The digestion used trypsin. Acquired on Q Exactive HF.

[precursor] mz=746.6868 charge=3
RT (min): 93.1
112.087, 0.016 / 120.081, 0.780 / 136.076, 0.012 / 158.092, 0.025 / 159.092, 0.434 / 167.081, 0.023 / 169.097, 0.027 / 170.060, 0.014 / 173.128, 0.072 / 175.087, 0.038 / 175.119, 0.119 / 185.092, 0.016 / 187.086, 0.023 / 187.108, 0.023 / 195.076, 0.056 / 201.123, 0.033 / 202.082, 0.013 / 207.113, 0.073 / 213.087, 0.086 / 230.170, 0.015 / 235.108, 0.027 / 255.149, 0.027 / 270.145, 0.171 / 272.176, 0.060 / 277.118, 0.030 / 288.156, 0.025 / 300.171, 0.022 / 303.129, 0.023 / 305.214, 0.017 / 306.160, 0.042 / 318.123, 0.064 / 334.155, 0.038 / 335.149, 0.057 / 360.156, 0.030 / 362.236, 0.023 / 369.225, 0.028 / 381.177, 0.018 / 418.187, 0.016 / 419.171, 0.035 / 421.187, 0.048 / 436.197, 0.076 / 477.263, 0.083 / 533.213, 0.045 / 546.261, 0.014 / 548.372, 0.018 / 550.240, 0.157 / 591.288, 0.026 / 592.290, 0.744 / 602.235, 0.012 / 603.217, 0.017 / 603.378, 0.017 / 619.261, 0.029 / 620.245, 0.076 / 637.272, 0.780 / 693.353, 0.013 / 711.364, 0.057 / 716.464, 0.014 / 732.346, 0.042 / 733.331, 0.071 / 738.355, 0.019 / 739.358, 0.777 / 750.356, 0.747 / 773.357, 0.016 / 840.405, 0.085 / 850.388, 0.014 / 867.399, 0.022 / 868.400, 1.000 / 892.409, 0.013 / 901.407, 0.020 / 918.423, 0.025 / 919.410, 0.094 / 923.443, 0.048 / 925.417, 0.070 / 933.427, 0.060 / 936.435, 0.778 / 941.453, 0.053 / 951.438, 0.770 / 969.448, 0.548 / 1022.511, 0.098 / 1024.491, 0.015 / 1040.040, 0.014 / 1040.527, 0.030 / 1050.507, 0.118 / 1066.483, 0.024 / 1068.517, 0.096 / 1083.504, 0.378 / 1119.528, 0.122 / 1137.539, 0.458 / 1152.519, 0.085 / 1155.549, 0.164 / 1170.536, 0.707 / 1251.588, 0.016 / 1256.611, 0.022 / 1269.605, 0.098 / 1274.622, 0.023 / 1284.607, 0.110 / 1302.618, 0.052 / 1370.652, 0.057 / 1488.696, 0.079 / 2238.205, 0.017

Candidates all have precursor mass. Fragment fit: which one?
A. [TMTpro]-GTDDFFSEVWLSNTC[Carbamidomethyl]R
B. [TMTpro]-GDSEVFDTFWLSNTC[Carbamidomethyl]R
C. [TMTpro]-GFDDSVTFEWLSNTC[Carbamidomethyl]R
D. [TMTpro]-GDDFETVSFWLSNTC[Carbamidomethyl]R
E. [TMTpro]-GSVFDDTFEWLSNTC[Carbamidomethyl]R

D: [TMTpro]-GDDFETVSFWLSNTC[Carbamidomethyl]R. Matched b and y fragment ions: 13 for A, 14 for B, 11 for C, 21 for D and 10 for E.

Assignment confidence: very high, 99%
Fragment ions: 112.087 (immonium R-NH3), 120.081 (immonium F), 158.092 (y1-NH3), 159.092 (immonium W), 169.097 (int(VS-H2O)), 173.128 (int(TV-CO)), 175.119 (y1), 187.108 (int(VS)), 201.123 (int(TV)), 202.082 (int(SN)), 207.113 (int(SF-CO)), 235.108 (int(SF)), 270.145 (int(TVS-H2O)), 272.176 (int(WL-CO)), 277.118 (int(FE)), 288.156 (int(TVS)), 300.171 (int(WL)), 303.129 (int(SNT)), 305.214 (intact tag), 306.160 (int(FW-CO)), 318.123 (y2-NH3), 334.155 (int(FW)), 335.149 (y2), 362.236 (b1), 418.187 (y3-H2O), 419.171 (y3-NH3), 421.187 (int(SFW)), 436.197 (y3), 477.263 (b2), 533.213 (y4-NH3), 550.240 (y4), 592.290 (b3), 619.261 (y5-H2O), 620.245 (y5-NH3), 637.272 (y5), 711.364 (a4), 732.346 (y6-H2O), 733.331 (y6-NH3), 739.358 (b4), 750.356 (y6), 840.405 (a5), 850.388 (b5-H2O), 868.400 (b5), 918.423 (y7-H2O), 919.410 (y7-NH3), 936.435 (y7), 941.453 (a6), 951.438 (b6-H2O), 969.448 (b6), 1040.527 (a7), 1050.507 (b7-H2O), 1066.483 (y8-NH3), 1068.517 (b7), 1083.504 (y8), 1119.528 (precursor++), 1137.539 (b8-H2O), 1152.519 (y9-H2O), 1155.549 (b8), 1170.536 (y9), 1251.588 (y10-H2O), 1269.605 (y10), 1274.622 (a9), 1284.607 (b9-H2O), 1302.618 (b9), 1370.652 (y11), 1488.696 (b10)